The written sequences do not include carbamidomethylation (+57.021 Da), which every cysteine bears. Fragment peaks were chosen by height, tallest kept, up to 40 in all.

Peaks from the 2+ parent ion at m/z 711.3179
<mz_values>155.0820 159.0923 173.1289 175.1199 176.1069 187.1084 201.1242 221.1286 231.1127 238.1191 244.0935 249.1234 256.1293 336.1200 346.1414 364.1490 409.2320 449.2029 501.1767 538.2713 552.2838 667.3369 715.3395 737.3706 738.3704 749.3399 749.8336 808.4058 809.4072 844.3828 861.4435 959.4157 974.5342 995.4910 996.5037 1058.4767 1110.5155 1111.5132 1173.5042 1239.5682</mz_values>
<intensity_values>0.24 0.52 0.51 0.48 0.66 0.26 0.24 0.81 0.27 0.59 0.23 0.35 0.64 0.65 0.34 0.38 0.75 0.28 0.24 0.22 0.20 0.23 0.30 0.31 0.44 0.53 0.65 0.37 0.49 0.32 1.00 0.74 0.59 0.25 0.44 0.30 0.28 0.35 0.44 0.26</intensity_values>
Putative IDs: {"FTDVDEYNQYK": "very high"}
Mods: none; Formula: C64H88N14O23; Bond coverage: 5 of 10; Neutral mass: 1420.621 Da
Assigned peaks:
mz,ion
221.1286,a2+
959.4157,y7+
1173.5042,y9+
364.1490,b3+
249.1234,b2+
346.1414,b3-H2O+
844.3828,y6+
715.3395,y5+
1058.4767,y8+
231.1127,b2-H2O+

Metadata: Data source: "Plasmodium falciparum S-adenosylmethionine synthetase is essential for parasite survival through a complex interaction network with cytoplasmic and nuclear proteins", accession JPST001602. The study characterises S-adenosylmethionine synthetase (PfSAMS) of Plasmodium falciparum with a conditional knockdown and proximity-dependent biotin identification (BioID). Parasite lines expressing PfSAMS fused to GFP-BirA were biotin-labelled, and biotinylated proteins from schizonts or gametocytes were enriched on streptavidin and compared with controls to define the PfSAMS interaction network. Experimental condition: organism: Plasmodium falciparum; strain: NF54; extract: streptavidin pull-down of biotinylated proteins; method: nanoLC-MS/MS Orbitrap Exploris 480 DDA positive mode. The digesting enzyme was trypsin. Method used for fragmentation: HCD.